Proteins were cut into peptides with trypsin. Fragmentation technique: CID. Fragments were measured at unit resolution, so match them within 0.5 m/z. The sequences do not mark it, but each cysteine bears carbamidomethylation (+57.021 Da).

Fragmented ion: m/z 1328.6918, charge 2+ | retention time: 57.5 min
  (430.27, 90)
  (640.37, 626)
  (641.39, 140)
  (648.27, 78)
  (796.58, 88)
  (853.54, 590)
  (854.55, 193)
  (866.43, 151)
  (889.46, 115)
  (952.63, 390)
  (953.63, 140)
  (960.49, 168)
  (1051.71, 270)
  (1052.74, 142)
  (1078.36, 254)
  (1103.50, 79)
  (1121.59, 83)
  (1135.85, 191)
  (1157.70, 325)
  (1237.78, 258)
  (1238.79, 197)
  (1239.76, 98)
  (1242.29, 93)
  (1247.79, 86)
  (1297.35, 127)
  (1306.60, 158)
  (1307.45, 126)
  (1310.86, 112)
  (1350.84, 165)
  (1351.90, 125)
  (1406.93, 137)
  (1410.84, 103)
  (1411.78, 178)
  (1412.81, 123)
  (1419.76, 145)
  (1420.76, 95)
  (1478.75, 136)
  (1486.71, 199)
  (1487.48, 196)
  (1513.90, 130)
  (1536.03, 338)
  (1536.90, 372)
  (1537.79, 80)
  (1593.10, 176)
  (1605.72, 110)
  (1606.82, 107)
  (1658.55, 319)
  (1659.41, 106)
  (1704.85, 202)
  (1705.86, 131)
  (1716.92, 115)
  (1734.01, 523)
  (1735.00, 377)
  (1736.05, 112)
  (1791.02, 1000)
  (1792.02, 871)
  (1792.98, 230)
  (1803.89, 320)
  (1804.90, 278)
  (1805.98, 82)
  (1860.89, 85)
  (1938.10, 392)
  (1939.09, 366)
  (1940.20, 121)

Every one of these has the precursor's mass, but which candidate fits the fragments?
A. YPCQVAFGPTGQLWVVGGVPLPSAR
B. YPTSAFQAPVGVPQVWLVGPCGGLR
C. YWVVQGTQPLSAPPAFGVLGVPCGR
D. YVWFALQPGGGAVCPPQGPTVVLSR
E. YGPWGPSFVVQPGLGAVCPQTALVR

Option A: YPCQVAFGPTGQLWVVGGVPLPSAR.

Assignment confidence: 0.98
Assigned peaks: y18 at 1791.02; y18 isotope at 1792.02; y6 at 640.37; y9 at 853.54; y17 at 1734.01; y19 at 1938.10; y10 at 952.63; y17 isotope at 1735.00; y15 isotope at 1536.90; y19 isotope at 1939.09; y15 at 1536.03; b16 at 1803.89; b16 isotope at 1804.90; y11 at 1051.71; y12 at 1237.78; b15 at 1704.85; y12 isotope at 1238.79; y9 isotope at 854.55; y13 at 1350.84; b12 at 1306.60; b7 at 866.43; b13 at 1419.76; y11 isotope at 1052.74; y6 isotope at 641.39; y10 isotope at 953.63; y14 at 1478.75; b15 isotope at 1705.86; b12 isotope at 1307.45; y13 isotope at 1351.90; y17-17 at 1716.92; b14 at 1605.72; b14 isotope at 1606.82; b13 isotope at 1420.76; y4 at 430.27; y8 at 796.58; b17 at 1860.89; b10 at 1121.59; b10-18 at 1103.50; b5 at 648.27